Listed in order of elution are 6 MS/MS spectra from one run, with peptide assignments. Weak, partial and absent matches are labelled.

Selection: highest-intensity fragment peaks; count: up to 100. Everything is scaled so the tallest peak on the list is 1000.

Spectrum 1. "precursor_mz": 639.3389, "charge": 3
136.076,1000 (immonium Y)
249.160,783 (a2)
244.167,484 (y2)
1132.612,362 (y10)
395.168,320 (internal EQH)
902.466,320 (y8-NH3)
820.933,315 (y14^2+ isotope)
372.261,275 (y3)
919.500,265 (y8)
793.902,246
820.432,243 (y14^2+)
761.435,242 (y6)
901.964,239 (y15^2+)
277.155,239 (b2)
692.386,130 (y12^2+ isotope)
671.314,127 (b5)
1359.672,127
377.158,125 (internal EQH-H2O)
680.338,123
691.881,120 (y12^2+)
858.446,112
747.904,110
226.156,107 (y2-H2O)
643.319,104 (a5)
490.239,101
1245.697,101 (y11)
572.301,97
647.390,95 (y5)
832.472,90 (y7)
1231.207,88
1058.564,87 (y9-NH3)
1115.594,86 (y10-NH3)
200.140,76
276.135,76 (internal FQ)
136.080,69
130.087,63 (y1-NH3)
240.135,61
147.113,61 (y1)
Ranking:
* LYEQHLGK(+27.99)SANFQKPK [fairly confident]
Mods: formylation on K8
Matched intensity: 84%
From protein: Myosin-2 (Myh2, G3UW82)
Organism: Mus musculus

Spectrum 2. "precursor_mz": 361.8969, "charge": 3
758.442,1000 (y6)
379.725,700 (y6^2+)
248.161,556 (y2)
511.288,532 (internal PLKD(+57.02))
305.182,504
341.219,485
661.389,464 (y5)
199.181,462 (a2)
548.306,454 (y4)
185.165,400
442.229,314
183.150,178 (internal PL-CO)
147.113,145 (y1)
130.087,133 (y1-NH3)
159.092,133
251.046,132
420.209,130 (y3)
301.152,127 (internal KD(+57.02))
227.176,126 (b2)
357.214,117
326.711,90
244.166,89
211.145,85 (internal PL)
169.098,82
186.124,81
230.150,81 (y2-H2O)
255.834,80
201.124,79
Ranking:
* IIVPLKD(+57.02)TK [leaning]

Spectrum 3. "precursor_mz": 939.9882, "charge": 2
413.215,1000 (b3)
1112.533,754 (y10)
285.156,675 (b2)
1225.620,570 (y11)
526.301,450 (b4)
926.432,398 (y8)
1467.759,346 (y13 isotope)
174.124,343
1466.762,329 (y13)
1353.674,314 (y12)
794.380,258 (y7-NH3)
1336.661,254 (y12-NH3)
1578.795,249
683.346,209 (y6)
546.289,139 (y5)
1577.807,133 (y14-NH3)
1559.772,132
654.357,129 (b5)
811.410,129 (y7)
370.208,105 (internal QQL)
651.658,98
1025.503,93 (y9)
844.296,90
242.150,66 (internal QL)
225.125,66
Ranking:
* (+57.02)-VQQLQISVDQHGDNLK [leaning]

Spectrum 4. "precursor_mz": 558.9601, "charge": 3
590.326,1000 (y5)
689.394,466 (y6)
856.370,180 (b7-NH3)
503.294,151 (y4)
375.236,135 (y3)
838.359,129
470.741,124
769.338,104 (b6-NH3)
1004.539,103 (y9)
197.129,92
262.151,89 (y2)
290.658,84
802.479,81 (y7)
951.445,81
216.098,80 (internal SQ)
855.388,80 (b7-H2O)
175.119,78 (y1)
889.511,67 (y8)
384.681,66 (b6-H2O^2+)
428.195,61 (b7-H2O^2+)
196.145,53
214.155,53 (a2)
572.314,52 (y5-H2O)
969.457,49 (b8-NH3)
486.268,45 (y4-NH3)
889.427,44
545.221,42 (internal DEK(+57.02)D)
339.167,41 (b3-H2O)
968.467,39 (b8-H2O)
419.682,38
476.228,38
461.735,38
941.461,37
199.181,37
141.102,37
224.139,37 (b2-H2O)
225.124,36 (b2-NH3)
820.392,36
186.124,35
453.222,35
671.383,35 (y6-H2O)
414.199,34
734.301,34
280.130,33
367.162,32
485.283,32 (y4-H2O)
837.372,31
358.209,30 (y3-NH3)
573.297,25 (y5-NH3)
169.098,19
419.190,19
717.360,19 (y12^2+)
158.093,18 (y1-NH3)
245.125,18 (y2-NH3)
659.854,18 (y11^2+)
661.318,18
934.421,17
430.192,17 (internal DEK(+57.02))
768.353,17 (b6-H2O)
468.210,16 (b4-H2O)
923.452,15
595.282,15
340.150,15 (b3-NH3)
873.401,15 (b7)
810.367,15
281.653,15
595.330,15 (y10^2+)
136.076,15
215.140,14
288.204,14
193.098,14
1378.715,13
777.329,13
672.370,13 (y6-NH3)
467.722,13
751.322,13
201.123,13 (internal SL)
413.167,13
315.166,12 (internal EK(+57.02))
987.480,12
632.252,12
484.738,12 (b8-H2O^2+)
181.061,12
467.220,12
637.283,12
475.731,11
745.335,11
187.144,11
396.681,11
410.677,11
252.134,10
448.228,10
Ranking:
* QLDEK(+57.02)DSLVSQLSR [leaning]

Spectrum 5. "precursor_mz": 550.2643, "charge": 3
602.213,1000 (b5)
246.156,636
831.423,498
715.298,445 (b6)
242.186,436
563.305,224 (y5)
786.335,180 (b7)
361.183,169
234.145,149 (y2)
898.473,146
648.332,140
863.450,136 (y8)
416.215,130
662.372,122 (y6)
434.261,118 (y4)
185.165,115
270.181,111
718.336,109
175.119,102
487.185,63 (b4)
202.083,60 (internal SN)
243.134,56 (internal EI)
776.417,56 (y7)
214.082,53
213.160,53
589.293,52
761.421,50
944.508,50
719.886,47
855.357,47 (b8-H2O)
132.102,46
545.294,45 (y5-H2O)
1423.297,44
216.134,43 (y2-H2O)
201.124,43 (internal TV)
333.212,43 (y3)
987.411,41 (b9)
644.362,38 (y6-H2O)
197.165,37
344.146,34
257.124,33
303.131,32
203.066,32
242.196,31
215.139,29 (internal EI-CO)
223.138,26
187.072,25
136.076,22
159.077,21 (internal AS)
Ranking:
* M(+15.99)EID(-18.01)DLASNVETVSK [tentative]
* M(+15.99)E(-18.01)IDDLASNVETVSK [doubtful]
* M(+15.99)EIDD(-18.01)LASNVETVSK [doubtful]
From protein: Myosin-2 (Myh2, G3UW82)
Organism: Mus musculus

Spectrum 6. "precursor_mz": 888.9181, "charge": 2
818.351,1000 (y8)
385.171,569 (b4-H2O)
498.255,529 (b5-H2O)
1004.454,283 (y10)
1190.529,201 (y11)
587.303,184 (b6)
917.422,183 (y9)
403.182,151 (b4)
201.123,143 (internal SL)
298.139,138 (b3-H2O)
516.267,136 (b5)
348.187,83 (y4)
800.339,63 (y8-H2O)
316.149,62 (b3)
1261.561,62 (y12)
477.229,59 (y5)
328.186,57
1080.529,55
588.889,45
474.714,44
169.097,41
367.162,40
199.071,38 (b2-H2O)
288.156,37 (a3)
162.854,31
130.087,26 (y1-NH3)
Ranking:
* (+27.99)-TSVSLAWSVPEDEGGSK [fairly confident]
Mods: formylation on the N-terminus
Matched intensity: 93%
From protein: Titin (Ttn, A2ASS6)
Organism: Mus musculus

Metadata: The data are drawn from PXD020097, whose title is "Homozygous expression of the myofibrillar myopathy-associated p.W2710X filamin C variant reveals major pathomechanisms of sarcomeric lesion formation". Organism of origin: Mus musculus. Sample details: material: soleus muscle fiber sarcoplasm, laser-microdissected; extract: tryptic digest. The protease used was trypsin. The mass spectrometer used for acquisition was Q Exactive.